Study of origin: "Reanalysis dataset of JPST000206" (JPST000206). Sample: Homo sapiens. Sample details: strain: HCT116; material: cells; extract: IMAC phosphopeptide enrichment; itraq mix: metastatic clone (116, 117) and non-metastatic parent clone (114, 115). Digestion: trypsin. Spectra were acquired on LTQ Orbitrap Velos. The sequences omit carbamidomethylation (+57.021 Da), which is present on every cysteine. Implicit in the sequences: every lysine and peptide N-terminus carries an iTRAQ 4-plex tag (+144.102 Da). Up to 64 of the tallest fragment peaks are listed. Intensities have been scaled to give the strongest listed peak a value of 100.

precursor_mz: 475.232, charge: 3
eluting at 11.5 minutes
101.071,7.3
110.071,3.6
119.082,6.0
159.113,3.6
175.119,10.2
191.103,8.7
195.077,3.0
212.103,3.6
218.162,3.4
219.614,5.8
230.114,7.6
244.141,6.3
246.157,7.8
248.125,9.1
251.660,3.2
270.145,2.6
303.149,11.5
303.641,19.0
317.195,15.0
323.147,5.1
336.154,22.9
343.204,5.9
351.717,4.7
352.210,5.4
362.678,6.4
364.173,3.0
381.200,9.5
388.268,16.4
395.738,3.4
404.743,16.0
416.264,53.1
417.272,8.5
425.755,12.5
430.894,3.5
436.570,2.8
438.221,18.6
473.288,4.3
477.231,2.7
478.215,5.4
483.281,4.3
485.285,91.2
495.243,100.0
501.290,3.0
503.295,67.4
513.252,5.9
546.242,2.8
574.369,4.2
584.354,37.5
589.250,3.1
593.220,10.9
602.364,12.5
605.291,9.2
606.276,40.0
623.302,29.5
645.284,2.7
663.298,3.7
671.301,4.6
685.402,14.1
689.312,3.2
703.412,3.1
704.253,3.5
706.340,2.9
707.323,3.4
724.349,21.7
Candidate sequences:
1. TAVSVTQGGHS(ph)R - confident, 99%
Mods: phosphorylation on S11
Elemental formula: C52[13C]3H95N19[15N]O22P
Matched intensity: 71%
Bonds covered: 8 of 11
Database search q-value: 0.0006
Annotated peaks:
175.119	y1
593.220	y5
246.157	b1
317.195	b2
416.264	b3
503.295	b4
602.364	b5
703.412	b6
244.141	y2-H3PO4
381.200	y3-H3PO4
191.103	y3-H3PO4(2+)
438.221	y4-H3PO4
219.614	y4-H3PO4(2+)
495.243	y5-H3PO4
248.125	y5-H3PO4(2+)
623.302	y6-H3PO4
704.253	y6-NH3
724.349	y7-H3PO4
362.678	y7-H3PO4(2+)
485.285	b4-H2O
584.354	b5-H2O
685.402	b6-H2O
218.162	a1
388.268	a3
574.369	a5
212.103	internal TQ-H2O
230.114	internal TQ
101.071	Q immonium
110.071	H immonium